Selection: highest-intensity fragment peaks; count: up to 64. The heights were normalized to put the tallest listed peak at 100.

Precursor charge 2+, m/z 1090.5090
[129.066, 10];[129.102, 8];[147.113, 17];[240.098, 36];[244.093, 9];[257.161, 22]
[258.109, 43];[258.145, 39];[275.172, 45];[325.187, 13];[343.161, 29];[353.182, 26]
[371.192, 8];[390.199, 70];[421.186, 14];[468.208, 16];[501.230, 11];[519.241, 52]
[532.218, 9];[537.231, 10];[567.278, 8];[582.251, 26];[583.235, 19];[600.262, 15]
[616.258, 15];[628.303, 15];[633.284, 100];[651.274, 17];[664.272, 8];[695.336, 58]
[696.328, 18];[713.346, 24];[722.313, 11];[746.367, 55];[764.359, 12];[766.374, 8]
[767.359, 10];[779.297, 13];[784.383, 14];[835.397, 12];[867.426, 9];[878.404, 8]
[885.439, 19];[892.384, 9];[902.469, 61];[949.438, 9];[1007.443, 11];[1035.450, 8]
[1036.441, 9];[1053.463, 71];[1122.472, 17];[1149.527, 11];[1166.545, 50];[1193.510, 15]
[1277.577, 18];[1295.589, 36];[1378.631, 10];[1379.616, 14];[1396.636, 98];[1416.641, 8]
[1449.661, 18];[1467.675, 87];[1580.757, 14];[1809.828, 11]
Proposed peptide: EQIDNLATELC(triox)RINEDQK - highly likely
Formula: C87H146N26O37S; Monoisotopic mass: 2179.0063 Da; Error: -1.3 ppm; Matched intensity: 86%; Protein's organism: Mus musculus
Matched peaks: 129.102 [y1-H2O], 147.113 [y1], 240.098 [b2-H2O], 244.093 [int. NE], 257.161 [y2-H2O], 258.109 [b2], 258.145 [y2-NH3], 275.172 [y2], 343.161 [int. IDN], 353.182 [b3-H2O], 371.192 [b3], 390.199 [y3], 421.186 [int. LC(triox)R], 468.208 [b4-H2O], 501.230 [y4-H2O], 519.241 [y4], 582.251 [b5-H2O], 583.235 [b5-NH3], 600.262 [b5], 616.258 [y5-NH3], 633.284 [y5], 695.336 [b6-H2O], 713.346 [b6], 746.367 [y6], 766.374 [b7-H2O], 767.359 [b7-NH3], 784.383 [b7], 867.426 [b8-H2O], 885.439 [b8], 902.469 [y7], 1035.450 [y8-H2O], 1036.441 [y8-NH3], 1053.463 [y8], 1149.527 [y9-NH3], 1166.545 [y9], 1277.577 [y10-H2O], 1295.589 [y10], 1378.631 [y11-H2O], 1379.616 [y11-NH3], 1396.636 [y11], 1416.641 [b12-H2O], 1449.661 [y12-H2O], 1467.675 [y12], 1580.757 [y13], 1809.828 [y15]

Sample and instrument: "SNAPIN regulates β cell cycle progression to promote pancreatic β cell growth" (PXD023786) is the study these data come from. The sample is from Mus musculus. Recorded for this sample: strain: Min6; material: pancreatic beta cell line cells; treatment: anti-Flag pull-down; extract: Flag immunoprecipitation eluate. Cleaved with trypsin. Recorded with HCD fragmentation (instrument: Orbitrap Fusion Lumos).